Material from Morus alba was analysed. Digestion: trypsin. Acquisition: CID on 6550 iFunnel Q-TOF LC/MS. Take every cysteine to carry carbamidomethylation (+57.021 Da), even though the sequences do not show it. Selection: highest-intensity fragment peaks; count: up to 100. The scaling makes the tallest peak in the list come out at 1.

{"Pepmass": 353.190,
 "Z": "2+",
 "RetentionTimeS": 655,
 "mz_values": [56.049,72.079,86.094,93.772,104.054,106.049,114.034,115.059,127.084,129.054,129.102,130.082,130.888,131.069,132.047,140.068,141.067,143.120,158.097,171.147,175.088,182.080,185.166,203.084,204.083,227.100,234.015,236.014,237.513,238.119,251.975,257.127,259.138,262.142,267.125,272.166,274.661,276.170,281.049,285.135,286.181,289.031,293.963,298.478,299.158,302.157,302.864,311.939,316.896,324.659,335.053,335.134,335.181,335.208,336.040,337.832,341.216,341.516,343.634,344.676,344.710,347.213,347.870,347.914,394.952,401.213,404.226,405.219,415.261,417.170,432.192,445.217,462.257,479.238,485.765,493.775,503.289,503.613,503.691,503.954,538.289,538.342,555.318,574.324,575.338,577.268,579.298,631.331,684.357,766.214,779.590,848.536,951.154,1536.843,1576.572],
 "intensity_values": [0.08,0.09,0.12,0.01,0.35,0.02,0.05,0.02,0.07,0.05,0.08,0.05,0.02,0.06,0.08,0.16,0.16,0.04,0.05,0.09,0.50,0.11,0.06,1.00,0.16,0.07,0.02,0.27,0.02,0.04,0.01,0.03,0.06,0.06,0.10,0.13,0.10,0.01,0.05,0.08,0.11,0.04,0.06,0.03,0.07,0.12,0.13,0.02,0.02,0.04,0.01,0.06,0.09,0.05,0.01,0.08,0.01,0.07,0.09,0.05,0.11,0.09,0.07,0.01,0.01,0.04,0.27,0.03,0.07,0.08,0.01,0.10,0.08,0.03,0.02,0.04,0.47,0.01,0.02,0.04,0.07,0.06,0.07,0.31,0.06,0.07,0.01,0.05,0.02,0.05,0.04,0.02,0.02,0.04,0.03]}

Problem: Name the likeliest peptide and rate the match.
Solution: {"MAVGATR": 0.85}

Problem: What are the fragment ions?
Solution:
ion	m/z
b2	203.08
a2	175.09
y5	503.29
imm M	104.05
y6	574.32
y4	404.23
b3	302.16
imm V	72.08
y2-NH3	259.14
precursor-NH3²⁺	344.68
y2	276.17

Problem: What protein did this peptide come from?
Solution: Pyrabactin resistance 1 protein (A0A6G8IS14), residues 100 to 106 (shared; other genes: 1).